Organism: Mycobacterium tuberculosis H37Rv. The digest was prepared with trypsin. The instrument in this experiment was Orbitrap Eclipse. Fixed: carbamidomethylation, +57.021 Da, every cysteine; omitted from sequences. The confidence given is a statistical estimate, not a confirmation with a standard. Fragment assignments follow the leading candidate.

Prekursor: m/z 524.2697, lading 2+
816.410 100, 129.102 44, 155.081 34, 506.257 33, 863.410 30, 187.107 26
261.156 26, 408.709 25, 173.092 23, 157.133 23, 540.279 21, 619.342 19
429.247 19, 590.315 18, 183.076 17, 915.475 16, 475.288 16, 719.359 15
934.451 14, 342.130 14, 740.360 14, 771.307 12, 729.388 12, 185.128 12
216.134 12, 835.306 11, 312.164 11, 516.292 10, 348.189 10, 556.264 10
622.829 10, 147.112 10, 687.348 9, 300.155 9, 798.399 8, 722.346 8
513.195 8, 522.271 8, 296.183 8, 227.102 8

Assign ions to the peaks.
147.11 -> y1 | 261.16 -> y3 | 348.19 -> y4 | 506.26 -> y6 | 619.34 -> y7 | 863.41 -> y9 | 934.45 -> y10 | 185.13 -> b2 | 300.16 -> b3 | 129.10 -> y1-H2O | 187.11 -> y2-NH3 | 157.13 -> a2

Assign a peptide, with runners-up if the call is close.
LADEIGTSGGK
Confidence in the match: firm
Alternatives: nothing close
Likely also present: EAEGGSKVPEDTLNK [z=3] - 475.29 -> y4 | 590.32 -> y5 | 719.36 -> y6 | 816.41 -> y7 | 915.48 -> y8